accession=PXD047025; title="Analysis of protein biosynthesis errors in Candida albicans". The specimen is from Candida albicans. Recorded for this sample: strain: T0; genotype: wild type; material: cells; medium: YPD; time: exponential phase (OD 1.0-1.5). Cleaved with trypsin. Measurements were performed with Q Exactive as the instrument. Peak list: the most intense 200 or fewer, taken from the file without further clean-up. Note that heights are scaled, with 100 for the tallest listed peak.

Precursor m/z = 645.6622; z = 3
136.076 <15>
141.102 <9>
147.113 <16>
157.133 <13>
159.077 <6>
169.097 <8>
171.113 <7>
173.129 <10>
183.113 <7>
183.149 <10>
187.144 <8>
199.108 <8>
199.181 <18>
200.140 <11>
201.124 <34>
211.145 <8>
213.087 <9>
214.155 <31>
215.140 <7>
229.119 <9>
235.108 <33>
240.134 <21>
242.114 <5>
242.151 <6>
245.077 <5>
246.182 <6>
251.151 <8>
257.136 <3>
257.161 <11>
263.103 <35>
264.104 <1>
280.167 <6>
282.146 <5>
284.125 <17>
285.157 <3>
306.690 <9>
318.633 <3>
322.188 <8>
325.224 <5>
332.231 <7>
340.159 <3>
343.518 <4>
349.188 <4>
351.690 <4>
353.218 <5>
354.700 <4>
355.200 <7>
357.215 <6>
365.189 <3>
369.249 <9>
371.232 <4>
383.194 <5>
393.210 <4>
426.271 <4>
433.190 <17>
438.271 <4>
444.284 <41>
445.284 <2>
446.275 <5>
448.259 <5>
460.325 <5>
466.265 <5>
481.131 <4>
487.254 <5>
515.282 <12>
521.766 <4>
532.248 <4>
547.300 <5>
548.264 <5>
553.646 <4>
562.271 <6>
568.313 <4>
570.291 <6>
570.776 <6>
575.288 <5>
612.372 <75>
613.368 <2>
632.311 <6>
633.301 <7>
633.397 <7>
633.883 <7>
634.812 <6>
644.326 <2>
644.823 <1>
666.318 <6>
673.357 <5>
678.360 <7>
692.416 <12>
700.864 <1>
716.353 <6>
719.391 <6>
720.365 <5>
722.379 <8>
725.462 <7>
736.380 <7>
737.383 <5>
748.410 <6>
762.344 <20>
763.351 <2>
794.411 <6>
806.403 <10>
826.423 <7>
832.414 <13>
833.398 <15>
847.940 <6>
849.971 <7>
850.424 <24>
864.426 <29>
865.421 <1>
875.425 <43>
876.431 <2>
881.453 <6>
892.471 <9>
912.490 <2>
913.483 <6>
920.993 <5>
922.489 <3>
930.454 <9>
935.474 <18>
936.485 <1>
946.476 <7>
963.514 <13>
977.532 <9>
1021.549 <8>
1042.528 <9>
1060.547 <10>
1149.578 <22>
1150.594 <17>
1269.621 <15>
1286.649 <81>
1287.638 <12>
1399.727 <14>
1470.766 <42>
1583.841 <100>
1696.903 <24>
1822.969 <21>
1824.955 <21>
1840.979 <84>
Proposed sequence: NINIH(cam)SNPIIEANWDK
Probability: 50%
Could also be: (cam)-NINIHSNPIIEANWDK (20%)
The doubt is over which residue is modified.
Neutral mass: 1933.965 Da
Fragment assignments for the first candidate: y1 at 147.113; y4 at 562.271; y5 at 633.301; y6 at 762.344; y7 at 875.425; y11 at 1286.649; b6 at 736.380; b7 at 850.424; b9 at 1060.547; y11-NH3 at 1269.621; y11-H2O^2 at 634.812; b5-NH3 at 632.311; b7-H2O at 832.414; b7-NH3 at 833.398; b8-NH3 at 930.454; b9-H2O at 1042.528; b12-H2O^2 at 678.360; b13-NH3 at 1470.766; a2 at 200.140; int(NPII) at 438.271; b6 M+1 at 737.383; y6 M+1 at 763.351; y7 M+1 at 876.431